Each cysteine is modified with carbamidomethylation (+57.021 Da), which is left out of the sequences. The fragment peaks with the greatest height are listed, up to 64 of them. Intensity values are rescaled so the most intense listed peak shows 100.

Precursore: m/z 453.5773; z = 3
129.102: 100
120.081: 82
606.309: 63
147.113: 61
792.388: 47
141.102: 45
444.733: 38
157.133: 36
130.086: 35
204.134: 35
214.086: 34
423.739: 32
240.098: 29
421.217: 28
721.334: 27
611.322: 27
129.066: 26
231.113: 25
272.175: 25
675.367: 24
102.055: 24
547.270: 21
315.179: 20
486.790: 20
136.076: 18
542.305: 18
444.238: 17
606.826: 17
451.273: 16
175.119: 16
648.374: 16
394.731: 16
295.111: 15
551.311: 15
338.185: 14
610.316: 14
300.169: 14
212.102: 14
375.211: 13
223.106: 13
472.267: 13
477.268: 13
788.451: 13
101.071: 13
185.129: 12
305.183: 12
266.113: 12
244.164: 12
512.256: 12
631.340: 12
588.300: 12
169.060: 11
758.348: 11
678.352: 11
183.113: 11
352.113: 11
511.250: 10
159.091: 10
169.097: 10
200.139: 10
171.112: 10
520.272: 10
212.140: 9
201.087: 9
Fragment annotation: 147.113 = y1+ | 547.270 = y5+ | 675.367 = y6+ | 338.185 = y6++ | 788.451 = y7+ | 394.731 = y7++ | 451.273 = y8++ | 486.790 = y9++ | 551.311 = y10++ | 129.102 = y1-H2O+ | 130.086 = y1-NH3+ | 200.139 = y2-H2O+ | 542.305 = y10-H2O++ | 606.826 = y11-NH3++ | 240.098 = b2-H2O+ | 102.055 = a1+ | 101.071 = imm Q
Potential peptides: {"EQEALIKEEAAK": 0.99}
Modifications: none
Theoretical neutral mass: 1357.7089 Da
Precursor error: +0.9 ppm
Matched intensity: 31%
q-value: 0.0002
Order taken from the database: E1-Q2, E8-A11
Likely interfering peptide: IWETATGK, charge 2, m/z 453.24; its peaks: 204.134 = y2+ | 300.169 = b2+ | 305.183 = y3+ | 477.268 = y5+ | 606.309 = y6+ | 792.388 = y7+

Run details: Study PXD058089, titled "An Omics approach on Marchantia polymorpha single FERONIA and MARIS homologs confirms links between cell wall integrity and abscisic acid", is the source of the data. The sample originates from Marchantia polymorpha. Cleavage enzyme: trypsin. Instrument and fragmentation method: Q Exactive Plus, HCD.